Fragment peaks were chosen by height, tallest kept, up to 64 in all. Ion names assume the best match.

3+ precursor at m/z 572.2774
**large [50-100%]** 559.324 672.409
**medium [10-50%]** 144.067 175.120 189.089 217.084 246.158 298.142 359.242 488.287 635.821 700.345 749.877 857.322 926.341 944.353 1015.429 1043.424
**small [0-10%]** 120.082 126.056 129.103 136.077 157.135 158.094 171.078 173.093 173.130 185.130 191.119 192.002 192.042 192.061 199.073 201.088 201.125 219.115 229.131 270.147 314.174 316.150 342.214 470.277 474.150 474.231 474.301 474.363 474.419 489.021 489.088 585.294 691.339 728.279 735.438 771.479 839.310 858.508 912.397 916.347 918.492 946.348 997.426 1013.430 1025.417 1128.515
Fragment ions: 175.120 y1 | 246.158 y2 | 359.242 y3 | 488.287 y4 | 559.324 y5 | 672.409 y6 | 771.479 y7 | 858.508 y8 | 585.294 y11++ | 635.821 y12++ | 700.345 y13++ | 749.877 y14++ | 217.084 b2 | 316.150 b3 | 857.322 b8 | 944.353 b9 | 1043.424 b10 | 158.094 y1-NH3 | 229.131 y2-NH3 | 342.214 y3-NH3 | 470.277 y4-H2O | 691.339 y13-H2O++ | 199.073 b2-H2O | 298.142 b3-H2O | 839.310 b8-H2O | 926.341 b9-H2O | 1025.417 b10-H2O | 189.089 a2 | 1015.429 a10 | 157.135 int IA-CO | 173.093 int AE-CO | 173.130 int TV-CO | 185.130 int IA | 201.088 int AE | 201.125 int TV | 314.174 int IAE
Interpretation: DTVETSSDSVIAEIAR + a sodium ion in place of a proton (+21.982 Da) (site open)
Assignment confidence: 90%
From protein: Protein SLX4IP (SLX4IP, Q5VYV7); Position in protein: 188-203

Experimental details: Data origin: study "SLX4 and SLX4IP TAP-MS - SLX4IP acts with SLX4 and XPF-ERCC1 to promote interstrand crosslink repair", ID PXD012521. The sample was prepared from Homo sapiens. Conditions of this sample: strain: HEK293T; material: cells; genotype: stable expression of C-terminal SFB-tagged SLX4IP; treatment: mitomycin C; dose: 100 ng/ml; time: 24 h; extract: tandem affinity purification (streptavidin and S-protein beads). Peptides were produced with trypsin as the protease. Instrument and fragmentation method: Q Exactive, HCD.